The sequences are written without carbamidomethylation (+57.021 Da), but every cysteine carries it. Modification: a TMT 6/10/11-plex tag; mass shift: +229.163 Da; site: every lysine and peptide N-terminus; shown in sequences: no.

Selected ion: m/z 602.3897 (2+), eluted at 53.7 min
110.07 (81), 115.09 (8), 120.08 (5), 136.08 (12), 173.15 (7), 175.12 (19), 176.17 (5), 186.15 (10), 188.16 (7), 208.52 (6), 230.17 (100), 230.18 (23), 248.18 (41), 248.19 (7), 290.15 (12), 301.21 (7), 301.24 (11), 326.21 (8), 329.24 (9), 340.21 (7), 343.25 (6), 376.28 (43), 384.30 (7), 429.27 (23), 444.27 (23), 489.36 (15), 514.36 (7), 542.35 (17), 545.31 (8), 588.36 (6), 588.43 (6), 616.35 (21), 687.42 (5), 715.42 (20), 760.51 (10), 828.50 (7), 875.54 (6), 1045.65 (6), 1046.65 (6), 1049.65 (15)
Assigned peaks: [(376.28, "y1"), (489.36, "y2"), (588.43, "y3"), (760.51, "y5"), (875.54, "y6"), (329.24, "b1"), (444.27, "b2"), (545.31, "b3"), (616.35, "b4"), (715.42, "b5"), (828.50, "b6"), (429.27, "y6-H2O^2+"), (301.24, "a1"), (588.36, "a4"), (687.42, "a5"), (230.17, "tag ion")]
Interpretation: VDTAVIK, 0.99
Mods: only the fixed ones
Calculated monoisotopic mass: 1202.7640 Da
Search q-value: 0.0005
Source protein: Eukaryotic translation initiation factor 4 gamma 3 (EIF4G3, O43432)
Position in protein: 1484-1490
Species: Homo sapiens
Measured neutral mass: 1202.765 Da
Residues the ladder does not order: none

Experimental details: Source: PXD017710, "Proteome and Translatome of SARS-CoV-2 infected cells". Derived from Homo sapiens. Sample conditions: run type: fraction series; material: cells; fraction: 5. The peptides come from proteins digested with trypsin. Mass spectrometer Q Exactive HF, fragmentation HCD.